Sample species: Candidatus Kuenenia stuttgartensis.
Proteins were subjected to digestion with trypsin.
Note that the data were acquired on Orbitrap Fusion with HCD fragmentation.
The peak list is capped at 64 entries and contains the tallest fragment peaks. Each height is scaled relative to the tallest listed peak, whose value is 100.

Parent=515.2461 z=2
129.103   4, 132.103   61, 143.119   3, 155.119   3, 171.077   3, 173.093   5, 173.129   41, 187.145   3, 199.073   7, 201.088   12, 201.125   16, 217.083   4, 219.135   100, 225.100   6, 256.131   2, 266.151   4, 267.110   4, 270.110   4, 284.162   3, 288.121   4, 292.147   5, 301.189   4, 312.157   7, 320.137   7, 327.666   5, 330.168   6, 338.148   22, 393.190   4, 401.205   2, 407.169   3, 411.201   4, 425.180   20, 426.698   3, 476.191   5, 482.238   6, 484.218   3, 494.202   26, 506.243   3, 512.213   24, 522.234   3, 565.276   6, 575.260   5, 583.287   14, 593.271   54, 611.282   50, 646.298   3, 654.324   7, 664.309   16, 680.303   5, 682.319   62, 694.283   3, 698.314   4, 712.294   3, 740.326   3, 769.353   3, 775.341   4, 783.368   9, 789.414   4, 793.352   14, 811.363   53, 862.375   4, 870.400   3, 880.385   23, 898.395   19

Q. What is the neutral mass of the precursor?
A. The value is 1028.478 Da, the product of (m/z − 1.00728) and 2.

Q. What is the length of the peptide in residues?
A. Residues: 10.

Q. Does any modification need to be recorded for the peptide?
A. No reportable modification.

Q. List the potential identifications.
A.
  AEHSSVAESI | 0.99

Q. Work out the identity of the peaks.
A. y(1) = 132.103, a(2) = 173.093, int(ES-18) = 199.073, b(2) = 201.088, y(2)-18 = 201.125, int(ES) = 217.083, y(2) = 219.135, int(HS) = 225.100, int(EH) = 267.110, int(AES-18) = 270.110, int(AES) = 288.121, b(3)-18 = 320.137, y(3)-18 = 330.168, b(3) = 338.148, y(4)-18 = 401.205, b(4)-18 = 407.169, int(HSSV) = 411.201, b(4) = 425.180, a(5) = 484.218, b(5)-18 = 494.202, p-18(2+) = 506.243, b(5) = 512.213, a(6) = 583.287, b(6)-18 = 593.271, b(6) = 611.282, a(7) = 654.324, b(7)-18 = 664.309, b(7) = 682.319, a(8) = 783.368, b(8)-18 = 793.352, b(8) = 811.363, a(9) = 870.400, b(9)-18 = 880.385, b(9) = 898.395

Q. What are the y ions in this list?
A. y1 and y2.

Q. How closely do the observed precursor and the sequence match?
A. Calculated m/z 515.2460 implies an error of +0.2 ppm.

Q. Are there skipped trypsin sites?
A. It has none.

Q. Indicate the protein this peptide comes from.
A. 30S ribosomal protein S1 (KsCSTR_06280, A0A6G7GLB9, Kuenenia stuttgartiensis), residues 575 to 584.